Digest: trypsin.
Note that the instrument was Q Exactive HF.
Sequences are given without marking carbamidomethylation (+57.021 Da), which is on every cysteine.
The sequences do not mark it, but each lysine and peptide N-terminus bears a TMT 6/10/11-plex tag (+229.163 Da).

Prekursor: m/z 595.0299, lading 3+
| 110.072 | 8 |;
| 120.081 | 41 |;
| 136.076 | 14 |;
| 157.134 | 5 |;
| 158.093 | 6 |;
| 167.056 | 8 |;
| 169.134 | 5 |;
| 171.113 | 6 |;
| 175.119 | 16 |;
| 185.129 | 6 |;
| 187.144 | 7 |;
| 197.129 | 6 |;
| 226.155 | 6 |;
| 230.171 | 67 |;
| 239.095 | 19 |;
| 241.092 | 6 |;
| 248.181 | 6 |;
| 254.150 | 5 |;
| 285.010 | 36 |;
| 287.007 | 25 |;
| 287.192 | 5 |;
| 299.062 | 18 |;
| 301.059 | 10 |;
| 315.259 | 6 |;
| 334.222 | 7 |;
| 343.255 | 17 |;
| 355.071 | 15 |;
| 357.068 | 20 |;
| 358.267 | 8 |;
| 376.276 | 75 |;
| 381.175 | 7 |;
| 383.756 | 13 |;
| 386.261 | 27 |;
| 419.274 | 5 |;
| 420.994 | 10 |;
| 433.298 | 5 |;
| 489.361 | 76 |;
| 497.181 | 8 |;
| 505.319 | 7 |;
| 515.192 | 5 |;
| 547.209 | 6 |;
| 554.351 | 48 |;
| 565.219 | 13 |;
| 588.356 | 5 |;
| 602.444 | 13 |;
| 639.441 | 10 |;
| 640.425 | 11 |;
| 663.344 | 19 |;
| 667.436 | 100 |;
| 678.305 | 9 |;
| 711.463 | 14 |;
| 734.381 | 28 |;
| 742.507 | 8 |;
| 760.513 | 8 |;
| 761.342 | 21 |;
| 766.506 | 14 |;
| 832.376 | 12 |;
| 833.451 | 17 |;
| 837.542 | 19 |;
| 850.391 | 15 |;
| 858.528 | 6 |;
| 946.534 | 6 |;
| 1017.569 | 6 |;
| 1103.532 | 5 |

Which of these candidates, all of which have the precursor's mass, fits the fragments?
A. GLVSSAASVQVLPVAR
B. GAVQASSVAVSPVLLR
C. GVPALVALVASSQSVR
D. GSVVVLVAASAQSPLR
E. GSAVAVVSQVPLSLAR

Choose C, GVPALVALVASSQSVR.

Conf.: 99%
Fragment ions: 158.093 = y1-NH3 | 175.119 = y1 | 230.171 = whole tag | 287.192 = b1 | 358.267 = a2 | 386.261 = b2 | 554.351 = b4 | 639.441 = a5 | 663.344 = y6 | 667.436 = b5 | 734.381 = y7 | 766.506 = b6 | 833.451 = y8 | 837.542 = b7 | 946.534 = y9 | 1017.569 = y10